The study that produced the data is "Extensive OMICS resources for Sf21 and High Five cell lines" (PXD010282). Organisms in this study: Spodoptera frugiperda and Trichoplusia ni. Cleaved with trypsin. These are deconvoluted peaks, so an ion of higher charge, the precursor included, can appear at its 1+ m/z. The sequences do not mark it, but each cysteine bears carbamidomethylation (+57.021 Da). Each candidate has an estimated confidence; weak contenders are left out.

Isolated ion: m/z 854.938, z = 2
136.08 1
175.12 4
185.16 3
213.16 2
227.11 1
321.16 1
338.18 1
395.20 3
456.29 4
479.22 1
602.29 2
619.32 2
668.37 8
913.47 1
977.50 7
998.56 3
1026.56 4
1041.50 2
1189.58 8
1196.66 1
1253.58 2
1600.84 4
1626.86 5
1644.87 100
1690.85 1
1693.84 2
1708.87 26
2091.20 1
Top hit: VLSRPDASSLPTM[Oxidation]YR
Assignment confidence: confident
PTMs: oxidation on M13; Elemental formula: C73H121N21O24S; Monoisotopic mass: 1707.8614 Da; Matched intensity: 40%; Precursor neutral mass: 1707.861 Da
Peak identities: [(1708.87, "precursor"), (668.37, "b6"), (1189.58, "y11-64"), (977.50, "y9-64"), (175.12, "y1"), (1026.56, "b10"), (456.29, "b4"), (185.16, "a2"), (998.56, "a10"), (213.16, "b2"), (1041.50, "y9"), (1253.58, "y11"), (619.32, "y5-64"), (913.47, "b9"), (321.16, "y2-17"), (338.18, "y2"), (136.08, "immonium Y")]